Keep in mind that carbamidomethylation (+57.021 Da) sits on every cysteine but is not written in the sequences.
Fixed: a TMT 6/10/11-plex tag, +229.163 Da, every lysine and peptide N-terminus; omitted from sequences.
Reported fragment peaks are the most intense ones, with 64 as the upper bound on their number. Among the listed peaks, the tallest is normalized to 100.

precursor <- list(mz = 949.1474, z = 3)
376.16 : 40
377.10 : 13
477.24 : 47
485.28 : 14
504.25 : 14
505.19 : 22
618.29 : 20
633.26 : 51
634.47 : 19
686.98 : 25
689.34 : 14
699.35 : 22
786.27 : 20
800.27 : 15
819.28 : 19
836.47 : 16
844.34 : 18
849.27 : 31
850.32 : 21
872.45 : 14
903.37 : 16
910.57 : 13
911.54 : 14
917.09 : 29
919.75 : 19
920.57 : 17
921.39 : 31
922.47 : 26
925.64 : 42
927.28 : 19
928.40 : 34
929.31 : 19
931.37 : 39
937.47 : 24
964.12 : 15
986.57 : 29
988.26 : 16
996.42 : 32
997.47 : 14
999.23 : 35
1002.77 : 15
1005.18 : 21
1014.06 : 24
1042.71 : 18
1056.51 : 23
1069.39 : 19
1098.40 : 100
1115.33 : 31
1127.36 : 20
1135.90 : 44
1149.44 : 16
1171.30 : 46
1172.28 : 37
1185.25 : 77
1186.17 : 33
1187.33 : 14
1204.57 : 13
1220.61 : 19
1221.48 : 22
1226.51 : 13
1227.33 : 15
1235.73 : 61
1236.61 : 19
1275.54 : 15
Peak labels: y1 = 376.16; y2 = 505.19; y3 = 618.29; y4 = 689.34; y5 = 849.27; y6 = 996.42; b3 = 485.28; b5 = 699.35; b6 = 800.27; b8 = 928.40; b9 = 1056.51; b15²⁺ = 844.34; b16²⁺ = 925.64; b17²⁺ = 999.23; b20²⁺ = 1171.30; b21²⁺ = 1235.73; b21-H2O²⁺ = 1226.51; b14²⁺ or y11-H2O²⁺ = 786.27; y1 iso1 = 377.10; y5 iso1 = 850.32; b8 iso1 = 929.31; y6 iso1 = 997.47
Plausible peptides: {"AALTITGAQAEDEADYFCALEK": "99%"}
Formula: C119[13C]8H199N27[15N]2O42S
Monoisotopic mass: 2844.4257 Da
Intensity explained: 34%
Cleavages seen: 12 of 21
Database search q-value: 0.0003
Protein: Ig-like domain-containing protein (A0A8D0VXC1)
Organism: Sus scrofa
Measured neutral mass: 2844.420 Da

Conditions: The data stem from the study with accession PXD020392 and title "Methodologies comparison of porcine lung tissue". Biological source: Sus scrofa domesticus. The sample: material: lung tissue; tmt mix: control and hydrogen sulfide inhalation lung samples; fraction: fraction 4. The digestion used trypsin. For these measurements the instrument was Orbitrap Fusion Lumos and fragmentation was done by CID. Fragment m/z values are accurate only to about 0.5.